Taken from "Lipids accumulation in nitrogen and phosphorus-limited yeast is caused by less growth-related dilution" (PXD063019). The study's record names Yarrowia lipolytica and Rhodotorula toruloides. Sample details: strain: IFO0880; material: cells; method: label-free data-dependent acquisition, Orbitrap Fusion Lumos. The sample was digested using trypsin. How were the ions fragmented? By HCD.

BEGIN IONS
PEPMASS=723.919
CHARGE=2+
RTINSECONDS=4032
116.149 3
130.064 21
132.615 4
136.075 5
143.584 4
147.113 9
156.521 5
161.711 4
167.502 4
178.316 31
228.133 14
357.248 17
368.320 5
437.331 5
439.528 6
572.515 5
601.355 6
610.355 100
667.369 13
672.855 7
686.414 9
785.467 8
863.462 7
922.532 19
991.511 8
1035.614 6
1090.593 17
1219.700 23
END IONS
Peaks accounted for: y1+ +K (147.113); y3+ +PI (357.248); y6+ +TEV (686.414); y7+ +V (785.467); y8+ +H (922.532); y9+ +L (1035.614); y11+ +PS (1219.700); y11++ (610.355); y12++ +N (667.369); b2+ +LN (228.133); b9+ (991.511); b10+ +V (1090.593); y11-H2O++ (601.355)
Best match: LNPSLHVTEVPIK
Assignment confidence: confident
Mods: none
Chemical formula: C66H111N17O19
Explained intensity: 68%
Bond coverage: 9 of 12
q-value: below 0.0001
Residues the ladder does not order: P3-S4, T8-E9, P11-I12